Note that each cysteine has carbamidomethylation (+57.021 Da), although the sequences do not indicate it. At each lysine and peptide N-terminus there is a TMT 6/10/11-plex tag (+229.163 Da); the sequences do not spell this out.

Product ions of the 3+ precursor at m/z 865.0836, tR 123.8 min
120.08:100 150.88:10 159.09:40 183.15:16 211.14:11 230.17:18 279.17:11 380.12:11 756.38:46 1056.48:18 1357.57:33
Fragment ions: 279.17 [y2 +FI]; 756.38 [b4]; 1056.48 [b7 +EGN]; 1357.57 [b9 +WD]; 183.15 [internal PI-CO]; 211.14 [internal PI]; 120.08 [immonium F]; 159.09 [immonium W]; 230.17 [cleaved tag]
Top hit: FYTDEGNWDLTGNNTPIFFI
Reliability: 60%
Runners-up: anything else, probability 40%

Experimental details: Species: Danio rerio. Experimental condition: material: liver; time: 21 days exposure. Digestion: trypsin. MS/MS acquired on Q Exactive.